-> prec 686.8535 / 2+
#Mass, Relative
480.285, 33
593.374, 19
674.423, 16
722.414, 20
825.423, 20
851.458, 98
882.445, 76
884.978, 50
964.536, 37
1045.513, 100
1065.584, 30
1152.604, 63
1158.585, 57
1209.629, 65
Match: YGSTLEELGLYK (99%)
Formula: C63H97N13O21
Calculated monoisotopic mass: 1371.6922 Da
Precursor mass error: +0.2 ppm
Share of listed intensity explained: 68%
Backbone bonds with an ion: 8 of 11
Peptide ends: one end was not made by the enzyme
Fragment annotation: 480.285 y4+, 593.374 y5+, 722.414 y6+, 851.458 y7+, 964.536 y8+, 1065.584 y9+, 1152.604 y10+, 1209.629 y11+, 1045.513 b10-H2O+

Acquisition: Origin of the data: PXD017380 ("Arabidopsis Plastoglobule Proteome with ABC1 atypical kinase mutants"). The sample derives from Arabidopsis thaliana. Sample conditions: strain: Col-0; time: 2.5 weeks growth; medium: soil, 16 hour photoperiod. Proteins were proteolysed with trypsin. The instrument in this experiment was Q Exactive.